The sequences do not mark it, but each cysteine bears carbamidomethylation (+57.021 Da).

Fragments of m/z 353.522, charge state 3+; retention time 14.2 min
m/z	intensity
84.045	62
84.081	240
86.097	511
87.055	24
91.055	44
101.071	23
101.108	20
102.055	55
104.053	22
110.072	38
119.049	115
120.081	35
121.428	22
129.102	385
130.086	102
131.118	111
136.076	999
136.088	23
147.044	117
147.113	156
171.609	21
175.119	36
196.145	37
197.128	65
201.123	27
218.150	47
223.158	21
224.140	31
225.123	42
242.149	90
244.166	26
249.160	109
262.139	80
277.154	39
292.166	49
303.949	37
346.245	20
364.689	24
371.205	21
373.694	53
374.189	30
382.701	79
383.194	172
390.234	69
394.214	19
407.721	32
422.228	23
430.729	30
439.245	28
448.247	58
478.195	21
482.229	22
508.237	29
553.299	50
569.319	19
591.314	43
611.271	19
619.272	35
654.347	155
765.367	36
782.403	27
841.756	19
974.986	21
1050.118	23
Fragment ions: y1 +K = 147.113 | y2 +D = 262.139 | y3 +K = 390.234 | y4 +Y = 553.299 | y5 +T = 654.347 | y6 +Q = 782.403 | y7^2 +L = 448.247 | b2 +YL = 277.154 | y1-H2O = 129.102 | y1-NH3 = 130.086 | y6-H2O^2 = 382.701 | y6-NH3^2 = 383.194 | y7-H2O^2 = 439.245 | a2 = 249.160 | int LQ = 242.149 | int YK = 292.166 | int TYKD = 508.237 | imm Q-NH3 = 84.045 | imm K-NH3 = 84.081 | imm L/I = 86.097 | imm Q = 101.071 | imm K = 101.108 | imm Y = 136.076
ID: YLQTYKDK
Match confidence: 99%
Modifications: none
Explained intensity: 70%
Bond coverage: 7 of 7
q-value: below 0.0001
Protein match: Sarcalumenin (Srl, Q7TQ48)

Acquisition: Organism of origin: Mus musculus. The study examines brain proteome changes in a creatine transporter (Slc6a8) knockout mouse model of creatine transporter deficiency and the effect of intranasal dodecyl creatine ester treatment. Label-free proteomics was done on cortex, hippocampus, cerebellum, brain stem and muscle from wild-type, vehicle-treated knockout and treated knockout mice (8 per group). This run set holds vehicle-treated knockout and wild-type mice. Digest: trypsin. The measurements used Q Exactive HF as the mass spectrometer and HCD for fragmentation.